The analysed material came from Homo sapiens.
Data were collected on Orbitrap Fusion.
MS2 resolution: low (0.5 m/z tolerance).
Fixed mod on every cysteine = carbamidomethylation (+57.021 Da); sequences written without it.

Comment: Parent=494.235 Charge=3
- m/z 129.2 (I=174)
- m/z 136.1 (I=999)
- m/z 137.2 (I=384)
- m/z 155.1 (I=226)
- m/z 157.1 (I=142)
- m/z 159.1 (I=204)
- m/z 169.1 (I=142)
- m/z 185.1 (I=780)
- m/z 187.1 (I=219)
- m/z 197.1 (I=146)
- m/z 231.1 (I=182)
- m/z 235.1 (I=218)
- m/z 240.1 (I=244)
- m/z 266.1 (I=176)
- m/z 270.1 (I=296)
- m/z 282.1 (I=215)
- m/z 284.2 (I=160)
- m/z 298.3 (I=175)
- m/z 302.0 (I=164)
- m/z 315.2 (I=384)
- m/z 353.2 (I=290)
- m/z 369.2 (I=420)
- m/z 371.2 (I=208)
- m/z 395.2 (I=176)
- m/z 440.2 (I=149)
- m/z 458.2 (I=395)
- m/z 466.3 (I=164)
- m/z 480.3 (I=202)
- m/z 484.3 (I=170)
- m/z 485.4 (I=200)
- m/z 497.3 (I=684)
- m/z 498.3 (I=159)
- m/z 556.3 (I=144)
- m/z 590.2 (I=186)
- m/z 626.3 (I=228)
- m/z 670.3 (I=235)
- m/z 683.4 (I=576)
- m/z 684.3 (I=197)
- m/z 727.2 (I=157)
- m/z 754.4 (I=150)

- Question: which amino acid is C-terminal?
  R (arginine).

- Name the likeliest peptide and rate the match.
  DPSASPGDAGEQAIR[Label:13C(6)15N(4)] - 0.99

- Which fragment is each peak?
  y(1) = 185.1, b(3)-18 = 282.1, y(2) = 298.3, b(4)-18 = 353.2, y(3) = 369.2, b(4) = 371.2, b(5)-18 = 440.2, b(5) = 458.2, y(4)-17 = 480.3, y(4) = 497.3, y(4) 13C = 498.3, y(5) = 626.3, y(6) = 683.4, y(6) 13C = 684.3, b(8) = 727.2, y(7) = 754.4

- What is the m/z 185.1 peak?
  m/z 185.1 = y(1); the last residue (R), charge 1+.